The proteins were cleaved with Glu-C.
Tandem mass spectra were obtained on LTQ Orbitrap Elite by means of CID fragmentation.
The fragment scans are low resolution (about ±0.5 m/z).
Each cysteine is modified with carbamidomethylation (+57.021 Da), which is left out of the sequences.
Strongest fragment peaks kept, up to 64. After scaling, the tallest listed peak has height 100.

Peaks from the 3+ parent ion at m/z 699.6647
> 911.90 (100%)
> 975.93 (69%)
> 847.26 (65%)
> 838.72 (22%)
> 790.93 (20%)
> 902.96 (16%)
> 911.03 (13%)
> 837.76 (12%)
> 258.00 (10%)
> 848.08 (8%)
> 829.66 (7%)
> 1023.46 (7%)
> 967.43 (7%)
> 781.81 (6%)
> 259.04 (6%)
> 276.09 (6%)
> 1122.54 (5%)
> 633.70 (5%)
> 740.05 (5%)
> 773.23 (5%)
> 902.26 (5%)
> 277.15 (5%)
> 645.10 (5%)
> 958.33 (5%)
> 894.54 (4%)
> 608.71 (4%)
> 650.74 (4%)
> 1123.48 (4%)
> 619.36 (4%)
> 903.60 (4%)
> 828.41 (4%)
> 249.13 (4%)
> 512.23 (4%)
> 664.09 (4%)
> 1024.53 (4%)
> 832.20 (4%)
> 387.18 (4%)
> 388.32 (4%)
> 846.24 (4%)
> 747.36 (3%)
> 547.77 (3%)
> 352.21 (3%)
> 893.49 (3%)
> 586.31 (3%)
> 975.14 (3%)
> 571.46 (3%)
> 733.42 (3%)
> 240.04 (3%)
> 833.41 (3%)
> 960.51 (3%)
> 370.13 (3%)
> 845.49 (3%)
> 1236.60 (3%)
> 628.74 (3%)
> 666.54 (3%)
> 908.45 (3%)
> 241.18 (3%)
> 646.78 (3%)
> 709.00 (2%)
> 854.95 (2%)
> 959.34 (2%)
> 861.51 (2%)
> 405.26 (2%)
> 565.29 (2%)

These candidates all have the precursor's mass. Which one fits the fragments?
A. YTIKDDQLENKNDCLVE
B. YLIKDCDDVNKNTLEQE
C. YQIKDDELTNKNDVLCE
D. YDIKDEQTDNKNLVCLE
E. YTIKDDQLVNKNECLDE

Choose B, YLIKDCDDVNKNTLEQE. Match counts for b and y ions: 2 for A, 17 for B, 6 for C, 5 for D and 4 for E.

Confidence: high
Explained peaks: b15++ = 911.90; b16++ = 975.93; b14++ = 847.26; b14-NH3++ = 838.72; y15++ = 911.03; b14-H2O++ = 837.76; y2-H2O = 258.00; b8 = 1023.46; y2 = 276.09; b9 = 1122.54; b12++ = 740.05; b9 M+1 = 1123.48; y5 = 619.36; b8++ = 512.23; b8 M+1 = 1024.53; y3-H2O = 387.18; y6 = 733.42; b10 = 1236.60; b7 = 908.45; y7 = 861.51; y3 = 405.26